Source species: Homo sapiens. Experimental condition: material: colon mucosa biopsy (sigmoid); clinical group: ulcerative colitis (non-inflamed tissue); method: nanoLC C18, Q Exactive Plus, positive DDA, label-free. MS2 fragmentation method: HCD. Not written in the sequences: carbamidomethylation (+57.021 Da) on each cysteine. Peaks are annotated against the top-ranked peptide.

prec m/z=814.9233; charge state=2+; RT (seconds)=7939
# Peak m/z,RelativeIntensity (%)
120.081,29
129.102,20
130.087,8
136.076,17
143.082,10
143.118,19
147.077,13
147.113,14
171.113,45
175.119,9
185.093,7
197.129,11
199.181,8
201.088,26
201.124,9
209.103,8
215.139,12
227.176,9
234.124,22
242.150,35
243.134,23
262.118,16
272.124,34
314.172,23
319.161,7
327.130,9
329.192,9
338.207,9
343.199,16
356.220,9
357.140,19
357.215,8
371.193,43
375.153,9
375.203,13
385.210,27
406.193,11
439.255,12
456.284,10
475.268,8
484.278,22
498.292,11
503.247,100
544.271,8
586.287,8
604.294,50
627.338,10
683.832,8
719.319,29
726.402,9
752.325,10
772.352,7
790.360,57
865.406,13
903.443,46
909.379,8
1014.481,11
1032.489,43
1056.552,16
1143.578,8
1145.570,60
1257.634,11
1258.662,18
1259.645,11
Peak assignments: y1 +K (147.113), y3 +GD (319.161), y4 +S (406.193), y5 +P (503.247), y6 +T (604.294), y7 +D (719.319), y8 +A (790.360), y9 +I (903.443), y10 +E (1032.489), y11 +L (1145.570), y12 +I (1258.662), b2 +VA (171.113), b3 +A (242.150), b4 +E (371.193), b5 +I (484.278), b7 +LE (726.402), y1-H2O (129.102), y1-NH3 (130.087), y6-H2O (586.287), y8-H2O (772.352), y10-H2O (1014.481), a2 (143.118), a4 (343.199), a5 (456.284), int. AA (143.082), int. PS (185.093), int. IL-CO (199.181), int. AE (201.088), int. EI-CO (215.139), int. IL (227.176), int. EI (243.134), int. AAE (272.124), int. AEI (314.172), int. EIL-H2O (338.207), int. EIL (356.220), int. PSGD (357.140), int. AAEI (385.210)
What it could be:
#1 VAAEILEIADTPSGDK: 0.99
Monoisotopic mass: 1627.8305 Da
Backbone bonds with an ion: 13 of 15
Precursor neutral mass: 1627.832 Da